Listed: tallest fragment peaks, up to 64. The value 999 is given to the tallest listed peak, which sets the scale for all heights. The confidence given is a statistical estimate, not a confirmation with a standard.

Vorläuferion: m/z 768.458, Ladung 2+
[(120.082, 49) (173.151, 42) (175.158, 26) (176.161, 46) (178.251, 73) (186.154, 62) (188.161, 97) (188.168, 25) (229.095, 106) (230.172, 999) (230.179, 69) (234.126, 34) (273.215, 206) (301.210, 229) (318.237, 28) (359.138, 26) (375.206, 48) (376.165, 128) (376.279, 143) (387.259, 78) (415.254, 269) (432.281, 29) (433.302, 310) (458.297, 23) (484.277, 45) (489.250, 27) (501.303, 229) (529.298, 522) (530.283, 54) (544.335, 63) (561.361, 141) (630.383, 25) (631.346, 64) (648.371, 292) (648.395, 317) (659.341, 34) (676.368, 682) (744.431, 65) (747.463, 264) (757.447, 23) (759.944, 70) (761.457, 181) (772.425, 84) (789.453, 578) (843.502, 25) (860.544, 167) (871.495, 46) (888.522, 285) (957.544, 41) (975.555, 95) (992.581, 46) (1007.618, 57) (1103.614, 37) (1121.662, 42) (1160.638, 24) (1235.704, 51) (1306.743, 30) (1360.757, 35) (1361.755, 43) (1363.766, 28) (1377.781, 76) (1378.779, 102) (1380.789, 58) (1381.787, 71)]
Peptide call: (+229.16)-ANNFLVSQGK(+229.16) [99%]
Modified residues: a TMT 6/10/11-plex tag on the N-terminus and a TMT 6/10/11-plex tag on K10
Chemical formula: C63[13C]8H116N16[15N]2O19
Intensity explained: 84%
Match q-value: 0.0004
From protein: Uracil-DNA glycosylase (ung, B8FSV8)
Residues: 204-213
Residues the ladder does not order: none
Identified fragments: 376.279 is y1 | 433.302 is y2 | 561.361 is y3 | 648.395 is y4 | 747.463 is y5 | 860.544 is y6 | 1007.618 is y7 | 1121.662 is y8 | 1235.704 is y9 | 301.210 is b1 | 415.254 is b2 | 529.298 is b3 | 676.368 is b4 | 789.453 is b5 | 888.522 is b6 | 975.555 is b7 | 1103.614 is b8 | 1160.638 is b9 | 544.335 is y3-NH3 | 630.383 is y4-H2O | 659.341 is b4-NH3 | 772.425 is b5-NH3 | 871.495 is b6-NH3 | 957.544 is b7-H2O | 273.215 is a1 | 387.259 is a2 | 501.303 is a3 | 648.371 is a4 | 761.457 is a5 | 759.944 is precursor-NH3^2 | 229.095 is int(NN) | 375.206 is int(NFL) | 376.165 is int(NNF) | 489.250 is int(NNFL) | 120.082 is imm F | 230.172 is intact tag

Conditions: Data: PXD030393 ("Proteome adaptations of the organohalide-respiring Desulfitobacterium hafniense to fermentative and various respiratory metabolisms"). Organism(s): Desulfitobacterium hafniense DCB-2. Sample conditions: strain: DCB-2; material: cells; extract: OFF-Gel peptide fraction; fraction: 12. Enzymatic digestion was performed using trypsin. Mass spectrometer Orbitrap Fusion Lumos, fragmentation HCD.